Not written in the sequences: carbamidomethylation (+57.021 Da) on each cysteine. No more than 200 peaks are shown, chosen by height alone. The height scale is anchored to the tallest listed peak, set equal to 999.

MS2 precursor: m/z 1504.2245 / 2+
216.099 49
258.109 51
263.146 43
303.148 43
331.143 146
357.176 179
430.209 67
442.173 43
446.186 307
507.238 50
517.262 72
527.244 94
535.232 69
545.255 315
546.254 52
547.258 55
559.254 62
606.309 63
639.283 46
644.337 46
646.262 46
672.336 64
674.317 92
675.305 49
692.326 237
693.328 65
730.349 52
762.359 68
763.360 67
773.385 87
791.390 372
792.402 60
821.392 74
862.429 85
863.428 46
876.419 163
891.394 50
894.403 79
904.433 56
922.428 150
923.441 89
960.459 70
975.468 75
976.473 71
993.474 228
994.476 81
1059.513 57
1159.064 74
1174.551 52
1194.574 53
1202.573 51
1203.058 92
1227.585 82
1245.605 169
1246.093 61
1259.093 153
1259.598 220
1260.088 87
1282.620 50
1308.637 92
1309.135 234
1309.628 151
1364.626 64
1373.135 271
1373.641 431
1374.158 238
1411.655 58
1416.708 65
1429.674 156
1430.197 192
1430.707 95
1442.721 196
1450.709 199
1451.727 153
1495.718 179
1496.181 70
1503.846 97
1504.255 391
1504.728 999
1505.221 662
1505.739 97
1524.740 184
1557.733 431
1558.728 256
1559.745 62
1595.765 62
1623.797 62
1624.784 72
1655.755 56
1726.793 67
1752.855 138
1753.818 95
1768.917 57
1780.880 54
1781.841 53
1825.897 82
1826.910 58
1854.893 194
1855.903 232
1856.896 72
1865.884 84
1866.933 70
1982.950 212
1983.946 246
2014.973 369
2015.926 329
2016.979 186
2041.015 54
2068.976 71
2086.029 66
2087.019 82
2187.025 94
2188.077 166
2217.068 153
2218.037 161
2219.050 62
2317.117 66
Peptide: TSQEVFVMAPHSKDPSIQGFCGIVEIM (confidence 99%)
Mods: only the fixed ones
Calculated mass: 3006.4289 Da
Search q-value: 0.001
Source protein: Vitellogenin (NEMVEDRAFT_v1g205229, A7S177)
Location: 1014-1040
Species: Nematostella vectensis
Measured neutral mass: 3006.434 Da
Residues the ladder does not order: T1-E4, P10-H11, S12-K13, P15-I17, G19-F20, C21-G22
What each peak is: 216.099 (int(SQ)) | 258.109 (int(QE)) | 263.146 (y2) | 331.143 (int(CGI)) | 357.176 (int(QEV)) | 430.209 (int(CGIV)) | 446.186 (b4) | 517.262 (a5) | 527.244 (b5-H2O) | 545.255 (b5) | 546.254 (b5 isotope) | 674.317 (b6-H2O) | 675.305 (b6-NH3) | 692.326 (b6) | 693.328 (b6 isotope) | 773.385 (b7-H2O) | 791.390 (b7) | 821.392 (y7) | 904.433 (b8-H2O) | 922.428 (b8) | 975.468 (b9-H2O) | 976.473 (b9-H2O isotope) | 993.474 (b9) | 994.476 (b9 isotope) | 1202.573 (b22^2+) | 1227.585 (b11) | 1259.093 (b23^2+) | 1259.598 (b23^2+ isotope) | 1308.637 (b24^2+) | 1309.135 (b24^2+ isotope) | 1309.628 (b24^2+ 2nd isotope) | 1364.626 (b25-NH3^2+) | 1373.135 (b25^2+) | 1373.641 (b25^2+ isotope) | 1429.674 (b26^2+) | 1442.721 (b13) | 1450.709 (y13) | 1495.718 (precursor-NH3^2+) | 1557.733 (b14) | 1558.728 (b14 isotope) | 1780.880 (y16) | 1826.910 (a17) | 1854.893 (b17) | 1855.903 (b17 isotope) | 1856.896 (b17 2nd isotope) | 1982.950 (b18) | 1983.946 (b18 isotope) | 2014.973 (y18) | 2068.976 (y19-NH3) | 2086.029 (y19) | 2087.019 (y19 isotope) | 2187.025 (b20) | 2217.068 (y20)

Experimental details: Taxon: Nematostella vectensis. The digesting enzyme was trypsin. Instrument: Q Exactive; fragmentation: HCD.